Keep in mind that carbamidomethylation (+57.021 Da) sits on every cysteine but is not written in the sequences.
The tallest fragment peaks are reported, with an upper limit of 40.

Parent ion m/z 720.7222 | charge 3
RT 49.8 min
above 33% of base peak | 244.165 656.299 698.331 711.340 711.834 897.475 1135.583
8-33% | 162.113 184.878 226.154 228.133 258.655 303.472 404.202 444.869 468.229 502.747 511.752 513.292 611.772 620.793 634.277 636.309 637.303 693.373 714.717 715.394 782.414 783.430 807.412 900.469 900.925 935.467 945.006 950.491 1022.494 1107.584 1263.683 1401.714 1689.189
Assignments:
244.165	y(2) +PK
897.475	y(8)
513.292	y(9)(2+) +K
693.373	b(6)
807.412	b(7) +N
404.202	b(7)(2+)
935.467	b(8) +Q
468.229	b(8)(2+)
1022.494	b(9) +S
511.752	b(9)(2+)
1135.583	b(10) +I
1263.683	b(11) +K
226.154	y(2)-H2O
782.414	y(7)-H2O
502.747	b(9)-H2O(2+)
900.469	b(16)-H2O(2+)
950.491	b(17)-NH3(2+)
1107.584	a(10)
714.717	precursor-H2O(3+)
228.133	int(LN)
Possible sequences:
1) [-17.0265]-QQRPSLNQSIKPQNQSVPK (prob. 90%)
Elemental formula: C92H154N30O30 | Monoisotopic mass: 2159.1447 Da | Mass error: +0.0 ppm | Bonds covered: 7 of 18 | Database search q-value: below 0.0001 | Species: Bacillus atrophaeus | Measured neutral mass: 2159.145 Da

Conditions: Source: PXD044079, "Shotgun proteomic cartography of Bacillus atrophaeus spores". In terms of species, the sample is from Bacillus atrophaeus ATCC 9372. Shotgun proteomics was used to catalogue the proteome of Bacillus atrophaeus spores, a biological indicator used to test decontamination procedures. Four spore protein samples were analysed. Sample conditions: strain: ATCC 9372; material: spores; extract: SDS-PAGE single band, trypsin digest. Cleavage enzyme: trypsin. Note that the instrument was Q Exactive HF.